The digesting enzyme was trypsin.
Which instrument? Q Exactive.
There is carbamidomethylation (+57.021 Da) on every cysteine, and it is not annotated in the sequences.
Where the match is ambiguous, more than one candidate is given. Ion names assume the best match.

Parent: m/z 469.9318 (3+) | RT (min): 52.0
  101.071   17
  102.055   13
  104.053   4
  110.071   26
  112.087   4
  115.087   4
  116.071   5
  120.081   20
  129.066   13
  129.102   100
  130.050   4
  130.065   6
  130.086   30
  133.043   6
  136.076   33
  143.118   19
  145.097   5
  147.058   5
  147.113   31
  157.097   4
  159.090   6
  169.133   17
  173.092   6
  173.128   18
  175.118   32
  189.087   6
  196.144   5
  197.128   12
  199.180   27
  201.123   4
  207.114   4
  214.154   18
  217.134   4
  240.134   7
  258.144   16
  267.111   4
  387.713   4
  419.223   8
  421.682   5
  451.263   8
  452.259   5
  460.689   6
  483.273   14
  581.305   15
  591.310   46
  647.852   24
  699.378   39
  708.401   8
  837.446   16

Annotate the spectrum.
175.118 is y1, 451.263 is y3, 708.401 is y5, 837.446 is y6, 419.223 is y6^2, 483.273 is y7^2, 591.310 is y9^2, 647.852 is y10^2, 199.180 is a2, 102.055 is Imm-E, 112.087 is Imm-R-NH3, 136.076 is Imm-Y

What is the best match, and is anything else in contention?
{"LLSEKEKEIYR": "99%"}